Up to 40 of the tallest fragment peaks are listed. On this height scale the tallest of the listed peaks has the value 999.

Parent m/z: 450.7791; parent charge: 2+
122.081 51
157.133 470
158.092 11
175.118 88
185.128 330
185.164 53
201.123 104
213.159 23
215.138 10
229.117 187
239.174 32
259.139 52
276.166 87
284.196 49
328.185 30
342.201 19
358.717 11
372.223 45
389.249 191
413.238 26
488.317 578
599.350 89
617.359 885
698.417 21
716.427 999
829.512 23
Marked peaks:
175.12 y1 +R
276.17 y2 +T
389.25 y3 +L
488.32 y4 +V
617.36 y5 +E
716.43 y6 +V
358.72 y6²⁺
829.51 y7 +L
185.13 b2 +AL
284.20 b3 +V
413.24 b4 +E
158.09 y1-NH3
259.14 y2-NH3
372.22 y3-NH3
599.35 y5-H2O
698.42 y6-H2O
157.13 a2
185.16 LV-CO internal
201.12 VE-CO internal
213.16 LV internal
215.14 LT internal
229.12 VE internal
328.19 VEV internal
342.20 LVE internal
Proposed peptide: ALVEVLTR - 0.99
Modified residues: none
Molecular formula: C40H73N11O12
Share of listed intensity explained: 98%
Cleavages seen: 7 of 7
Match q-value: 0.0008
Observed mass: 899.544 Da
Residues whose order the peaks leave open: none

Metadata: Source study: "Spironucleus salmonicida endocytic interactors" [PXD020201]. This sample is of Spironucleus salmonicida origin. Sample conditions: extract: native anti-HA co-immunoprecipitation eluate. Proteins were proteolysed with trypsin. The mass spectrometer used for acquisition was Orbitrap Fusion Lumos.